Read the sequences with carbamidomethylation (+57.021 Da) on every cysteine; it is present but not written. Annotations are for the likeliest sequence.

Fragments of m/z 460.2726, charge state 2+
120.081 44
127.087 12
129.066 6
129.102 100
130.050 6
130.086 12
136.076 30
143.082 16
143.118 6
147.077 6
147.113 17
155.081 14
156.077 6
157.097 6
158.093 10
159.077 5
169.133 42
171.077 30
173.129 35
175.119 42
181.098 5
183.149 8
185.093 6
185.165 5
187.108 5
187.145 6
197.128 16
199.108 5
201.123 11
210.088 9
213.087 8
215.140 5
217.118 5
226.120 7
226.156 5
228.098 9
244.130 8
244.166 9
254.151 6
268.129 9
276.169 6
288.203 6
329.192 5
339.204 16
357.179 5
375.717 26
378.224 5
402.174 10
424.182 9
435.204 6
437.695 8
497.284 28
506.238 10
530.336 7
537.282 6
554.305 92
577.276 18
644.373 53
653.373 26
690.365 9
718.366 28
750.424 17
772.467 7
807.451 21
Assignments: 175.119 = y1 +R, 288.203 = y2 +I, 644.373 = y5 +NEL, 772.467 = y6 +K, 276.169 = b2 +FK, 158.093 = y1-17, 378.224 = y6-17^2+, 120.081 = imm. F
Putative peptide: FKNELIR
Chance of being right: 0.80
Competing matches: FKNEIIR [0.10]
Leucine and isoleucine cannot be told apart here.
Precursor neutral mass: 918.531 Da

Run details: The material is from Sporothrix sp. Enzyme used for proteolysis: trypsin. Precursors were fragmented using HCD; instrument: Orbitrap Exploris 480.